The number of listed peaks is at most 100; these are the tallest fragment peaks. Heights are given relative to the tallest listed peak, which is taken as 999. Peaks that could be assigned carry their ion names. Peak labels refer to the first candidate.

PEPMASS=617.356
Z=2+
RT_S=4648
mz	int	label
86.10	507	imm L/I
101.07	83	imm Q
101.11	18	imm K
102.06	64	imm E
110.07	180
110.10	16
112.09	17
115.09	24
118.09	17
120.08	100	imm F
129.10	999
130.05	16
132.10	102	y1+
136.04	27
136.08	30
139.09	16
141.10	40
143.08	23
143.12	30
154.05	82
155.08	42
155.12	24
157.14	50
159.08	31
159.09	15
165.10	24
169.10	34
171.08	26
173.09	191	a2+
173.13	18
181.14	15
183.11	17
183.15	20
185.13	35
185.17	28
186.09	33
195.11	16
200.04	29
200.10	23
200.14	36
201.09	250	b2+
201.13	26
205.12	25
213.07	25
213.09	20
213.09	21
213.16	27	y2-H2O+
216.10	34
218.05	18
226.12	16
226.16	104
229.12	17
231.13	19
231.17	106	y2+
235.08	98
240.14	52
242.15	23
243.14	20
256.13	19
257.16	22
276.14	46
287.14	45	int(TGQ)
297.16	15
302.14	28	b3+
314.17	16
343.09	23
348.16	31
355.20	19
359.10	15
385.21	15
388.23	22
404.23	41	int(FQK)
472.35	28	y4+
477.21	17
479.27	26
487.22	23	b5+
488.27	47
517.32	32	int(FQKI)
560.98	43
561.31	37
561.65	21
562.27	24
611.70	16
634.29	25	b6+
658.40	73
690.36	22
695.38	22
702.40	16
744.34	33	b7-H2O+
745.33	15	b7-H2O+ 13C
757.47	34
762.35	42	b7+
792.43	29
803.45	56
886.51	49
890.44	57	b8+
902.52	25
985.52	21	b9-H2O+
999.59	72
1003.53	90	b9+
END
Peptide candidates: {"AETGQFQKIVL": "90%"}
Monoisotopic mass: 1232.6765 Da
Explained intensity: 36%
Protein match: Clathrin heavy chain 2 (CLTCL1, P53675)
Location: 493-503
Order not shown by the fragments: A1-E2, G4-Q5

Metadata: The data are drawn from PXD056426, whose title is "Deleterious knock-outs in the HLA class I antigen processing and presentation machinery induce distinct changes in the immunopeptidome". In terms of species, the sample is from Homo sapiens. Sample conditions: strain: HAP1; material: cultured cells; extract: HLA class I immunopeptides (W6/32 immunoprecipitation). No protease digestion was performed before the peptides were measured. Spectra from Q Exactive HF, fragmentation method HCD.